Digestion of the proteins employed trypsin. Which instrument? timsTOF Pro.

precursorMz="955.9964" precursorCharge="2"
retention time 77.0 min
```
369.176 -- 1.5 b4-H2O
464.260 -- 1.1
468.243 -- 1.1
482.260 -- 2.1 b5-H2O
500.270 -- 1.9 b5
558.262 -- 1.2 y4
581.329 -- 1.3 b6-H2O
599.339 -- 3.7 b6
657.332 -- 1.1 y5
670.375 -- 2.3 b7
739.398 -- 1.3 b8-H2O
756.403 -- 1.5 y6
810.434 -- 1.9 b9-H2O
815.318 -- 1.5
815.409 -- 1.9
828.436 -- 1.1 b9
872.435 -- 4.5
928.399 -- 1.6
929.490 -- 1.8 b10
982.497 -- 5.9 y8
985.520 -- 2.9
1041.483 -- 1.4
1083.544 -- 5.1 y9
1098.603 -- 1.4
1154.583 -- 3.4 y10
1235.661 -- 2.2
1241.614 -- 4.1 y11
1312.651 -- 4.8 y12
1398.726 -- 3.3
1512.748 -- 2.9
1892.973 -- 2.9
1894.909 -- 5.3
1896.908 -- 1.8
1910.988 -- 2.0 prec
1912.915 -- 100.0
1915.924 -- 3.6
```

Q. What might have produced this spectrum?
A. ADLSLVASATPEVVYGYR 0.99

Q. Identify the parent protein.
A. Alpha-2-macroglobulin-like (LOC109108327, A0A8C1N7A8, Cyprinus carpio), residues 436 to 453.

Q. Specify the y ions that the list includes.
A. y4, y5, y6, y8, y9, y10, y11 and y12.

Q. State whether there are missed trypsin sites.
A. None present.

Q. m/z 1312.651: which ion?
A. For m/z 1312.651, the assignment is y12: the last 12 residues (ASATPEVVYGYR), charge 1+.